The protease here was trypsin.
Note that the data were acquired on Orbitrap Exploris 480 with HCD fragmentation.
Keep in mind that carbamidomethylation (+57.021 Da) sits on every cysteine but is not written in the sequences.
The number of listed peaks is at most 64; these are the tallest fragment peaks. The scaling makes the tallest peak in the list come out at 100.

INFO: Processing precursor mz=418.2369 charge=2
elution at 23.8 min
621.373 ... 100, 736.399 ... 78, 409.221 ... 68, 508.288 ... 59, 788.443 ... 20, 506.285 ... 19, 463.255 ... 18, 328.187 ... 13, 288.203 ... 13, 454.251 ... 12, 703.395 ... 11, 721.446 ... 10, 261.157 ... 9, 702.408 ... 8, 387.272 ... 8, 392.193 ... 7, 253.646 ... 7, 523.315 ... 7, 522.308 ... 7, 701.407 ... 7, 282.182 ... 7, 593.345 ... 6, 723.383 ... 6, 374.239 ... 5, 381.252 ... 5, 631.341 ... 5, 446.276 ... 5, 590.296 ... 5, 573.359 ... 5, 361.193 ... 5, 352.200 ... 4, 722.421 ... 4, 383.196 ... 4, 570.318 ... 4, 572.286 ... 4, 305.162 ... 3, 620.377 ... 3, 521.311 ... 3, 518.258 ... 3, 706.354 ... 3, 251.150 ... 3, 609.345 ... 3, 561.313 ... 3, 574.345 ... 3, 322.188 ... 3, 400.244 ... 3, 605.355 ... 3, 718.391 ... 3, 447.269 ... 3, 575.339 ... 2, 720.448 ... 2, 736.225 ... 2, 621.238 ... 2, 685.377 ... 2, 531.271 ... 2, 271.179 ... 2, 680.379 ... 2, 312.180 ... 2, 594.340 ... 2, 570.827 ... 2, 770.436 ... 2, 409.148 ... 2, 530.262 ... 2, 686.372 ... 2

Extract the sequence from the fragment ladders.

The precursor ion at m/z 418.2369 carries charge 2+, so its neutral mass is 834.459 Da.

y series from the C-terminal end, starting value H2O + H+ (19.018):
y2 322.188: +303.170 = a gap that may be F + R (this step gives no order)
y3 409.221: +87.033 = S
y4 508.288: +99.067 = V
y5 621.373: +113.085 = L/I
y6 736.399: +115.026 = D
Remaining mass between the last y ion and MH+: 99.07 = V

Sequence with mass gaps: VDLVS{303.170}. L stands for leucine or isoleucine, which have the same mass.

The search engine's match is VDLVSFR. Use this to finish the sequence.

- FR: calculated 303.170, observed 303.170
Whole peptide: calculated 834.460 Da, measured 834.459.

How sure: 0.99
Peak identities:
322.188 → y2
409.221 → y3
508.288 → y4
621.373 → y5
736.399 → y6
328.187 → b3
305.162 → y2-NH3
392.193 → y3-NH3
718.391 → y6-H2O